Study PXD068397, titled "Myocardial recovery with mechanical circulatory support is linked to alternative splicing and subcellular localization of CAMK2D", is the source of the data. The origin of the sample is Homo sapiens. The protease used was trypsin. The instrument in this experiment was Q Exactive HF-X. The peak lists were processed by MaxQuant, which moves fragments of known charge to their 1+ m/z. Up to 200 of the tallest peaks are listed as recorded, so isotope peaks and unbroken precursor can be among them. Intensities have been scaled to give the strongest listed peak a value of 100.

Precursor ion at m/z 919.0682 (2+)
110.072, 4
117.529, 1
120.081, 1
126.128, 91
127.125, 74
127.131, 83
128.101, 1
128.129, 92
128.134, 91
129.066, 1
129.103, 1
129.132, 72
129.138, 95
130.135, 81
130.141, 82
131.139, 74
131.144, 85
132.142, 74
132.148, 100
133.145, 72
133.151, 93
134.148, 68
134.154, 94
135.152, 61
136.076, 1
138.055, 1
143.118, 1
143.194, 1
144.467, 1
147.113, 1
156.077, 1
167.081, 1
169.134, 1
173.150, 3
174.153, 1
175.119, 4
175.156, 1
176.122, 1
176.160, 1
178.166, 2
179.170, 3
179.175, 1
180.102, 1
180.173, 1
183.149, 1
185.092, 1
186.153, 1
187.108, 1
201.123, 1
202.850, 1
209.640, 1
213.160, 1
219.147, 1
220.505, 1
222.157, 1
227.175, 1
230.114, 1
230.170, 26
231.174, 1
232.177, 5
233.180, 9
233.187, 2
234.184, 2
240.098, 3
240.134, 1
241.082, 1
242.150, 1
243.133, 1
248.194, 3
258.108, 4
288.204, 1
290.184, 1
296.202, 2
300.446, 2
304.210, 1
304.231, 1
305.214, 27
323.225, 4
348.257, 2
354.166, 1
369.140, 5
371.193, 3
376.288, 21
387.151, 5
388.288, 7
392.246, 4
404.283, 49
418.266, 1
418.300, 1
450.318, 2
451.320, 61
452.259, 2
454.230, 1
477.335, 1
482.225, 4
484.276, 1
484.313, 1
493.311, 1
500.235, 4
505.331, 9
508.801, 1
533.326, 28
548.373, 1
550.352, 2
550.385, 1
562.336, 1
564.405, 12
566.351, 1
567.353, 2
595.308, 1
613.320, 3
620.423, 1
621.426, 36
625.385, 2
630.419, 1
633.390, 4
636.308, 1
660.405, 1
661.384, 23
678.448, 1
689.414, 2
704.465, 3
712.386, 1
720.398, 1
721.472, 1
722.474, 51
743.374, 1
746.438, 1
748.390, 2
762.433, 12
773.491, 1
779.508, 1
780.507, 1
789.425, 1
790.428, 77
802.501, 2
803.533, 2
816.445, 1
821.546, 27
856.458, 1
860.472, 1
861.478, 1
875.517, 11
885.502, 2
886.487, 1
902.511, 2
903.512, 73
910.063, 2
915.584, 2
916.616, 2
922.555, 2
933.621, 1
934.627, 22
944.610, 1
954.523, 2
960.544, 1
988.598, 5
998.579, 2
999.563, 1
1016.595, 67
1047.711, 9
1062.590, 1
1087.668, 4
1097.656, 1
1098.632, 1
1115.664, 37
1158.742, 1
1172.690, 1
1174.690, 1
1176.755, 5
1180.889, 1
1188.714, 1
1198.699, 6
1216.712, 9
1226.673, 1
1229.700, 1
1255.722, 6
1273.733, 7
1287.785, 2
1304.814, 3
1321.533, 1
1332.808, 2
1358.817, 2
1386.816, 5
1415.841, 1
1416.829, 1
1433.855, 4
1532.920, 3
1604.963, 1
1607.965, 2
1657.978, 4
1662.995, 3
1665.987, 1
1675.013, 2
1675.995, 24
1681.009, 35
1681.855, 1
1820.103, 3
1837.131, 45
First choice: [+304.2071]-LDQLELVVATK[+304.2071] (uncertain, 40%) or [+304.2071]-LDLQELVVATK[+304.2071] (outside chance, 30%)
The peaks leave doubt about the order of one residue pair.
Neutral mass: 1836.122 Da
Assignments for the first candidate:
451.320 → y1 +K[+304.2071]
722.474 → y4 +VAT
821.546 → y5 +V
934.627 → y6 +L
1176.755 → y8 +LE
1304.814 → y9 +Q
418.300 → b1 +[+304.2071]-L
533.326 → b2 +D
661.384 → b3 +Q
903.512 → b5 +LE
1016.595 → b6 +L
1115.664 → b7 +V
1386.816 → b10 +VAT
704.465 → y4-18
803.533 → y5-18
916.616 → y6-18
1158.742 → y8-18
1287.785 → y9-17
885.502 → b5-18
886.487 → b5-17
998.579 → b6-18
999.563 → b6-17
1097.656 → b7-18
1098.632 → b7-17
505.331 → a2
633.390 → a3
875.517 → a5
988.598 → a6
1087.668 → a7
1358.817 → a10
910.063 → prec-18^2+
1837.131 → prec
213.160 → LV internal
242.150 → QL internal
243.133 → LE internal
371.193 → QLE internal
484.276 → QLEL internal
305.214 → tag ion
126.128 → reporter
127.125 → reporter
127.131 → reporter
128.129 → reporter
128.134 → reporter
129.132 → reporter
129.138 → reporter
130.135 → reporter
130.141 → reporter
131.139 → reporter
131.144 → reporter
132.142 → reporter
132.148 → reporter
133.145 → reporter
133.151 → reporter
134.148 → reporter
134.154 → reporter
135.152 → reporter